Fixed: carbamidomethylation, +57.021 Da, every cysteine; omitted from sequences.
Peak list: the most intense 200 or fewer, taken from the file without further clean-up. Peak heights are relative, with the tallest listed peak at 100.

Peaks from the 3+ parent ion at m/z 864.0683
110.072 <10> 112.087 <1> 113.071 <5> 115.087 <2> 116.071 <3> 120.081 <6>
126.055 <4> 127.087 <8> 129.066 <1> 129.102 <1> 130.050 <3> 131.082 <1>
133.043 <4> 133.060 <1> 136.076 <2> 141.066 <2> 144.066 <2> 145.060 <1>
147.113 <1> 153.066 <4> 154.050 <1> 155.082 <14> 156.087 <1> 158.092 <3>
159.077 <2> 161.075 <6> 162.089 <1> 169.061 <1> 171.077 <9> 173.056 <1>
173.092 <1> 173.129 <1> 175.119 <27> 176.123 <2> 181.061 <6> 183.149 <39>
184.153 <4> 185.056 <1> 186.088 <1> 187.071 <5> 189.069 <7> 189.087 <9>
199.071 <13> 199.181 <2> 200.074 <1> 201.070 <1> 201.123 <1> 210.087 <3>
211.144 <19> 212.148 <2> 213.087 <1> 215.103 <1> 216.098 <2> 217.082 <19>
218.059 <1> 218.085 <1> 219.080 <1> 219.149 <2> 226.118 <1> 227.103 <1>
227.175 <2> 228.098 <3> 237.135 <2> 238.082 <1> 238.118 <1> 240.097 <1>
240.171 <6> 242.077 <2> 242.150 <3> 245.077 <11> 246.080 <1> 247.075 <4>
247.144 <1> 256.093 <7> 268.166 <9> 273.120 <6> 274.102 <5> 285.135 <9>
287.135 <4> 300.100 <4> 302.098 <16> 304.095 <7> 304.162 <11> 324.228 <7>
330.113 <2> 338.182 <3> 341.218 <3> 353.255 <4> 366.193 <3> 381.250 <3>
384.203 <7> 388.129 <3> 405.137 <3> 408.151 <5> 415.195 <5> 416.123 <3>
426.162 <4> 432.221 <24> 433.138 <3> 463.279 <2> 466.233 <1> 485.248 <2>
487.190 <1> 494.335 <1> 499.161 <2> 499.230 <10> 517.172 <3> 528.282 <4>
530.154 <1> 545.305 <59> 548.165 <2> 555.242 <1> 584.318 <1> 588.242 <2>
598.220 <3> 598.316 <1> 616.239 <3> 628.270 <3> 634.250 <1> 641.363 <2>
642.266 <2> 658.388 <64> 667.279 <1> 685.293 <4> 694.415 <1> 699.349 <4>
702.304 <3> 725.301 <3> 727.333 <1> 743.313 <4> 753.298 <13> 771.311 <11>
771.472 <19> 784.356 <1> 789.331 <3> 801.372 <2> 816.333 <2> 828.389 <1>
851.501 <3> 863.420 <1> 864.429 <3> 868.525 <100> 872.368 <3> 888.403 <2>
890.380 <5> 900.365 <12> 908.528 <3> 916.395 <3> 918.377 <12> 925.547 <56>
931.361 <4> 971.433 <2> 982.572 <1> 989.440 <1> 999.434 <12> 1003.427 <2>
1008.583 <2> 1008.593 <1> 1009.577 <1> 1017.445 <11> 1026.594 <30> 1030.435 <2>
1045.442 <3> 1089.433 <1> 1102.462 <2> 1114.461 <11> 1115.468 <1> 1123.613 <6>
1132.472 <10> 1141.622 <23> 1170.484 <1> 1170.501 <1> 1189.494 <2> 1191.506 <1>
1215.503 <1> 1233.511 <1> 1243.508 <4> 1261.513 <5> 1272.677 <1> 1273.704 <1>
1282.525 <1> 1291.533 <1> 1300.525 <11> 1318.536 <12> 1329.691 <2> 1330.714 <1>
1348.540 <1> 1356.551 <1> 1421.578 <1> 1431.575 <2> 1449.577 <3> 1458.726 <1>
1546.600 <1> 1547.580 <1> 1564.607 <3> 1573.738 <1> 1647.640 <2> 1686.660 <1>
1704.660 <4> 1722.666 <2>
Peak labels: y7 868.525, y5 658.388, y4 545.305, y8 925.547, internal-PI-CO 183.149, y9 1026.594, y1 175.119, y3 432.221, y10 1141.622, b2 217.082, y6 771.472, internal-PI 211.144, internal-DEG 302.098, internal-GP 155.082, b7-H2O 753.298, b2-H2O 199.071, b8-H2O 900.365, b9-H2O 999.434, b8 918.377, b12 1318.536, b12-H2O 1300.525, y2 304.162, b7 771.311, b9 1017.445, b10-H2O 1114.461, internal-DE 245.077, b10 1132.472, imm. H 110.072, internal-HFVD 499.230, a2 189.087, internal-GPI 268.166, internal-HF 285.135, internal-GP-CO 127.087, b3-H2O 256.093, internal-GM 189.069, internal-PII 324.228, internal-GMD 304.095, internal-VHF 384.203, y10-H2O 1123.613, imm. F 120.081, internal-GM-CO 161.075, b11 1261.513, internal-EG 187.071, b3 274.102, a8 890.380, y3-NH3 415.195, b11-H2O 1243.508, y2-NH3 287.135, imm. C(cam) 133.043, a7 743.313, internal-MD 247.075, internal-PI-CO 13C 184.153, y4-NH3 528.282, b16-H2O 1704.660, internal-DEGM 433.138, y1-NH3 158.092, internal-GPII 381.250, b14 1564.607, b6-H2O 616.239, b13 1449.577, internal-TVH 338.182, y8-NH3 908.528, y7-NH3 851.501, b4-H2O 416.123, b5-H2O 517.172, internal-LQ 242.150, internal-II-CO 199.181, internal-VH 237.135, b16 1722.666, y8(2+) 463.279, internal-TG 159.077, internal-TVHF 485.248, b13-H2O 1431.575, y5-NH3 641.363, y12 1329.691, internal-II 227.175, b15-H2O 1647.640, internal-PI 13C 212.148, internal-TG-H2O 141.066, y1 13C 176.123, internal-FV-CO 219.149, y9-H2O 1008.583, b2 13C 218.085, internal-VD 215.103, imm. R-NH3 112.087, internal-EG-H2O 169.061, b6 634.250, internal-GC 218.059, internal-FV 247.144, internal-MD-CO 219.080, internal-DE 13C 246.080, internal-TV 201.123, internal-SG 145.060, internal-PIILQE 694.415, internal-TV-CO 173.129, b14-H2O 1546.600, y13 1458.726, internal-GP 13C 156.087, b2-H2O 13C 200.074, b10-H2O 13C 1115.468, a13 1421.578, internal-TG-CO 131.082
Hits:
1) ESGCTVHFVDEGMDTGPIILQER, probability 99%
Calculated monoisotopic mass: 2589.1839 Da
Precursor error: -0.3 ppm
Share of listed intensity explained: 82%
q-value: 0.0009
Measured neutral mass: 2589.183 Da

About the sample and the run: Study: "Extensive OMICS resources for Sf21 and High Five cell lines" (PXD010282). Species listed for the study: Spodoptera frugiperda and Trichoplusia ni. Sample details: strain: Sf21; material: cells; extract: tryptic peptides, high pH reversed-phase prefractionated; method: MaxQuant Andromeda peak list, HCD FTMS. Proteolysis: trypsin. Where isotope peaks gave a fragment's charge, it was converted to its singly charged m/z.